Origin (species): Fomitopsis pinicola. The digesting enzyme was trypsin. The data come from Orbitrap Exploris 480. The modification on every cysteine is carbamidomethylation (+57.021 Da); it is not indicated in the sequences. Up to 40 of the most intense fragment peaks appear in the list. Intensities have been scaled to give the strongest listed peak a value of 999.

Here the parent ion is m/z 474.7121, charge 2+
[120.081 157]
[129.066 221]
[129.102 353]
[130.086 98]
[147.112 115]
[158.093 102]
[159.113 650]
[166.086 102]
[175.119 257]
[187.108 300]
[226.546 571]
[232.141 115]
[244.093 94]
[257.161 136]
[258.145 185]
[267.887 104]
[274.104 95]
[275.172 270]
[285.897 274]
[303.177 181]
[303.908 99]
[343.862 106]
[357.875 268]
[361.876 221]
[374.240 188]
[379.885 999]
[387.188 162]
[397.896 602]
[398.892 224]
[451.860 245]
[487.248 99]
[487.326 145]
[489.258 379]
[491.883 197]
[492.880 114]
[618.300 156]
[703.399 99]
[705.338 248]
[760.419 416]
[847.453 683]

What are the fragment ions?
y1 +R = 175.119, y2 +G = 232.141, y3 +A = 303.177, y4 +W = 489.258, y5 +E = 618.300, y6 +S = 705.338, b2 +AG = 129.066, b3 +D = 244.093, y1-NH3 = 158.093

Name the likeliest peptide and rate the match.
AGDSEWAGR, 0.99
Apparently also in the isolation window: VSGSELVQK, 2+, precursor 473.76. Ions: y1 = 147.112, b2 = 187.108, y2 = 275.172, y3 = 374.240, y4 = 487.326, y6 = 703.399, y7 = 760.419, y8 = 847.453